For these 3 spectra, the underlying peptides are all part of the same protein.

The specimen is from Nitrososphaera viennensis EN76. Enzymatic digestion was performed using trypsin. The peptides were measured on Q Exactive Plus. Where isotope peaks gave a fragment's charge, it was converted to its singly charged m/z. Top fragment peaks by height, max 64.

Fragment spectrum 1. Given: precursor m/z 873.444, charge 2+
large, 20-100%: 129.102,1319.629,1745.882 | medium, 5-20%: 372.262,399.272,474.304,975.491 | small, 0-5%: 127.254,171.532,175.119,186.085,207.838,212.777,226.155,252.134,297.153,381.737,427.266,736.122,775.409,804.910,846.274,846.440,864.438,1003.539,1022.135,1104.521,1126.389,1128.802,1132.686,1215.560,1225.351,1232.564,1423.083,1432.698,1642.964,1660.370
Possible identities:
* KGQISQEEAWDSVLR (prob. 99%)
Annotated peaks:
175.119 → y1
474.304 → y4
775.409 → y6
846.440 → y7
975.491 → y8
1104.521 → y9
1319.629 → y11
1432.698 → y12
427.266 → b4
1215.560 → y10-NH3
297.153 → b3-NH3
399.272 → a4
864.438 → prec-H2O++
1745.882 → prec

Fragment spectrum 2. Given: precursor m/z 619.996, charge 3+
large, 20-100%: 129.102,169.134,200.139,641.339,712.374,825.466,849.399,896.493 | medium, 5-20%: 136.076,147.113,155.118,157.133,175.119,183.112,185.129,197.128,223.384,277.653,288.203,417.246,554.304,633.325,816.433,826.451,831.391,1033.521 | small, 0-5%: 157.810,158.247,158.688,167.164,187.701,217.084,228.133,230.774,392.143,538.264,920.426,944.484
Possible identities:
* ESLKDEFIAIASHELR (prob. 99%)
Annotated peaks:
175.119 → y1
288.203 → y2
417.246 → y3
554.304 → y4
277.653 → y4++
641.339 → y5
712.374 → y6
825.466 → y7
896.493 → y8
217.084 → b2
849.399 → b7
1033.521 → b9
831.391 → b7-H2O
157.133 → int IA-CO
185.129 → int IA
392.143 → int DEF

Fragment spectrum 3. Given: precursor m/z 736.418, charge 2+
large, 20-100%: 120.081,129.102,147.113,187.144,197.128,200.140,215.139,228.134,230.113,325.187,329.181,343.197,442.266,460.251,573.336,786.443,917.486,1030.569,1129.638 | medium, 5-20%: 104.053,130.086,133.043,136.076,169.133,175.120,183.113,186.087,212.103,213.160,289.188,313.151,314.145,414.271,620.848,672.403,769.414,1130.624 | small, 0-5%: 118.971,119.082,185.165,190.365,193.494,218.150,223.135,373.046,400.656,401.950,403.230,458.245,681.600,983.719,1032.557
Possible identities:
* ITQVLMNVIGNAAK (prob. 99%)
Annotated peaks:
147.113 → y1
218.150 → y2
289.188 → y3
403.230 → y4
460.251 → y5
573.336 → y6
672.403 → y7
786.443 → y8
917.486 → y9
1030.569 → y10
1129.638 → y11
215.139 → b2
343.197 → b3
442.266 → b4
129.102 → y1-H2O
130.086 → y1-NH3
200.140 → y2-H2O
769.414 → y8-NH3
197.128 → b2-H2O
325.187 → b3-H2O
187.144 → a2
414.271 → a4
185.165 → int VL-CO
186.087 → int NA
212.103 → int TQ-H2O
213.160 → int VL
228.134 → int QV
230.113 → int TQ
314.145 → int GNAA
329.181 → int TQV
458.245 → int VLMN
104.053 → Imm-M

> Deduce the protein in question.
histidine kinase (NVIE_015250, A0A060HQF2).

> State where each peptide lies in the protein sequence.
ESLKDEFIAIASHELR (145-160), KGQISQEEAWDSVLR (175-189), ITQVLMNVIGNAAK (263-276).

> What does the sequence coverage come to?
The sequence coverage is 45 of 382 residues, equal to 12%.